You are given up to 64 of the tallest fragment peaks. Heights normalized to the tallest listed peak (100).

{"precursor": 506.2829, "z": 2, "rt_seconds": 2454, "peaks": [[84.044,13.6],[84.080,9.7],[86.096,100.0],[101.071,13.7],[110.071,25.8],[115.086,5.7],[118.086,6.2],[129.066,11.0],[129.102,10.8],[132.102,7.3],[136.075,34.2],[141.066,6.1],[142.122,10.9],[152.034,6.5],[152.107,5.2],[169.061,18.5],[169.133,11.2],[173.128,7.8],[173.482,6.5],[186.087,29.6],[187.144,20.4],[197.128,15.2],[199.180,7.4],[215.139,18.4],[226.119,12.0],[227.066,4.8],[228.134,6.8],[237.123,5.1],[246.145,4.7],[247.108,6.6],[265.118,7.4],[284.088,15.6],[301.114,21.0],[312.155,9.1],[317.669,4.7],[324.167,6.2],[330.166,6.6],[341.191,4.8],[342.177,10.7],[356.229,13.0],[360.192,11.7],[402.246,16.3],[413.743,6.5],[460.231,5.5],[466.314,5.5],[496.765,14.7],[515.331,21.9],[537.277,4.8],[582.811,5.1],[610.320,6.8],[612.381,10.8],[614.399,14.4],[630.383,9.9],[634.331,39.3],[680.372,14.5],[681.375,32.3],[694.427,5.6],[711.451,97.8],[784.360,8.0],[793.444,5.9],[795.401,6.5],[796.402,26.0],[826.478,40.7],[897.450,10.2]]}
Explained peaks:
118.086 → y1 +V
246.145 → y2 +Q
402.246 → y3 +R
515.331 → y4 +L
614.399 → y5 +V
711.451 → y6 +P
356.229 → y6²⁺
826.478 → y7 +D
413.743 → y7²⁺
186.087 → b2 +GQ
301.114 → b3 +D
610.320 → b6 +PVL
228.134 → y2-H2O
694.427 → y6-NH3
169.061 → b2-NH3
284.088 → b3-NH3
169.133 → PV-CO internal
197.128 → PV internal
312.155 → DPV internal
466.314 → PVLR internal
84.044 → imm(Q-NH3)
86.096 → imm(L/I)
101.071 → imm(Q)
ID: GQDPVLRQV [0.99]
Modifications: none | Molecular formula: C43H74N14O14 | Calculated mass: 1010.5509 Da | Error: +0.3 ppm | Cleavages seen: 7 of 8 | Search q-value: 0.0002 | Protein match: Single-stranded DNA-binding protein, mitochondrial (SSBP1, Q04837) | Taxon: Homo sapiens | Neutral mass: 1010.551 Da | Order not shown by the fragments: G1-Q2
Probable co-eluting peptide: LTDPQIHSV/2 at m/z 505.27, with b2 215.139, b3 330.166, y3 342.177, y6 680.372, y7 795.401

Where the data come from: Origin (species): Homo sapiens. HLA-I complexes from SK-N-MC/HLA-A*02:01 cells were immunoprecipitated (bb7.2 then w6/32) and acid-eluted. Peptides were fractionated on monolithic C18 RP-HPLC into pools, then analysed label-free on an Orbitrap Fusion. Recorded for this sample: run type: fraction series; strain: SK-N-MC expressing HLA-A*02:01; material: cells; health: Ewing sarcoma; treatment: interferon gamma; dose: 100 IU/mL; time: 24 h; extract: HLA class I peptides (bb7.2 immunoprecipitation); fraction: 4. The peptides under study were measured in the absence of a protease digestion step. Recorded with HCD fragmentation (instrument: Orbitrap Fusion).